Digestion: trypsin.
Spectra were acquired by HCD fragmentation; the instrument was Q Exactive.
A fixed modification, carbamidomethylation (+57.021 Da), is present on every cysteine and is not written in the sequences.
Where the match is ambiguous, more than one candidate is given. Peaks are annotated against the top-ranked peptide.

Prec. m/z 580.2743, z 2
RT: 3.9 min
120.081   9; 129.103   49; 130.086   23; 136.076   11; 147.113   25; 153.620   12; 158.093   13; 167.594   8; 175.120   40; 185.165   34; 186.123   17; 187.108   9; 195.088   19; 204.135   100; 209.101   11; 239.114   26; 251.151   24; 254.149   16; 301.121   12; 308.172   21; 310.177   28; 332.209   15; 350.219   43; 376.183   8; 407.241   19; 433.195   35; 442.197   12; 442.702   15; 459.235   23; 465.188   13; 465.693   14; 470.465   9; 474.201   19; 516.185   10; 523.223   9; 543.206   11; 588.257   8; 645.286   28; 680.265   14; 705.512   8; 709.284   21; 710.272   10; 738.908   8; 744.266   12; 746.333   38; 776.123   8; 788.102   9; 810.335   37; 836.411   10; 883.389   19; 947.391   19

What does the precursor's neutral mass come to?
1158.534 Da, found by subtracting 1.00728 from the m/z and multiplying the difference by 2.

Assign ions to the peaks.
129.103 (y1-H2O), 130.086 (y1-NH3), 147.113 (y1), 185.165 (a2), 186.123 (y2-H2O), 187.108 (y2-NH3), 204.135 (y2), 332.209 (b3-H2O), 350.219 (b3), 376.183 (y4), 442.197 (y9-CH4SO^2+), 465.188 (y9-H2O^2+), 465.693 (y9-H2O^2+ isotope), 474.201 (y9^2+), 523.223 (y5), 645.286 (y7-CH4SO), 709.284 (y7), 746.333 (y8-CH4SO), 810.335 (y8), 883.389 (y9-CH4SO), 947.391 (y9)

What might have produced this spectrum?
VLHTGEM[+15.9949]GDGK
Probability correct: 0.99
Other contenders: none close

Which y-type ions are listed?
y1, y2, y4, y5, y7, y8 and y9.

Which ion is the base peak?
The peak at m/z 204.135 is assigned to y2, which represents the last 2 residues (GK), charge 1+.

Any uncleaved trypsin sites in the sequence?
None present.